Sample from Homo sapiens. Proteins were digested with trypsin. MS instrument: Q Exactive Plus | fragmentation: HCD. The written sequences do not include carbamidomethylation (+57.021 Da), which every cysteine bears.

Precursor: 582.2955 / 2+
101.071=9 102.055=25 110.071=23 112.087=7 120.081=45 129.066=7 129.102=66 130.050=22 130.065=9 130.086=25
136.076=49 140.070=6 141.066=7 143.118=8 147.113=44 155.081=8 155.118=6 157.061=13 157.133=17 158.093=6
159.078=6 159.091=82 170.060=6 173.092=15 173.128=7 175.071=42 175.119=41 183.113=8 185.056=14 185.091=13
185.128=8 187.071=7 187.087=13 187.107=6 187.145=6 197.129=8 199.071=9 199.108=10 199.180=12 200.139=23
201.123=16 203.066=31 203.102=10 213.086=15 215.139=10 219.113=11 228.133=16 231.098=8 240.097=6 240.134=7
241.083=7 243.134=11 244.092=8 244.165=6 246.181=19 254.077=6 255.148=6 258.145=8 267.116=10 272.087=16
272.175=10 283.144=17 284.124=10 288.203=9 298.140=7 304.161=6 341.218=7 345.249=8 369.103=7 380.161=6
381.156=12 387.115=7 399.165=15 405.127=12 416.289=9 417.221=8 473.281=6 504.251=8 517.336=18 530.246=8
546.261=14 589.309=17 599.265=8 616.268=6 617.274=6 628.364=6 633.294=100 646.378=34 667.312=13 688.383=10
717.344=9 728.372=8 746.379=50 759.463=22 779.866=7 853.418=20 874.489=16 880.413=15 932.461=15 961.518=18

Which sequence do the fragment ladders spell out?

In neutral form, the 2+ precursor at m/z 582.2955 has a mass of 1162.576 Da.

Stepping through the y ions from the C-terminus, beginning from water plus a proton (19.018):
y1 147.113: +128.095 = K
y2 246.181: +99.068 = V
y3 345.249: +99.068 = V
y4 416.289: +71.040 = A
y5 517.336: +101.047 = T
y6 646.378: +129.042 = E
y7 759.463: +113.085 = L/I
y8 874.489: +115.026 = D
y9 961.518: +87.029 = S
From the final y ion to the full peptide (MH+): 202.07 = a gap consistent with A + M, or D + S

b ions: N-terminus first, starting mass one proton (1.007):
b2 203.066: +202.059 = a gap consistent with A + M, or D + S
b4 405.127: +202.061 = a gap consistent with A + M, or D + S

These singly charged ions give only part of the sequence: {202.059}SDLETAVVK. Read L as L or I.

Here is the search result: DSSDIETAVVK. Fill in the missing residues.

Gap 202.059 -> DS (202.059)
Whole peptide: calculated 1162.572 Da, measured 1162.576.

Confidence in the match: high
Interpreted peaks: 102.055 immonium E; 129.102 y1-H2O+; 130.086 y1-NH3+; 147.113 y1+; 175.071 a2+; 185.056 b2-H2O+; 203.066 b2+; 246.181 y2+; 272.087 b3-H2O+; 345.249 y3+; 387.115 b4-H2O+; 405.127 b4+; 416.289 y4+; 517.336 y5+; 628.364 y6-H2O+; 646.378 y6+; 759.463 y7+; 874.489 y8+; 961.518 y9+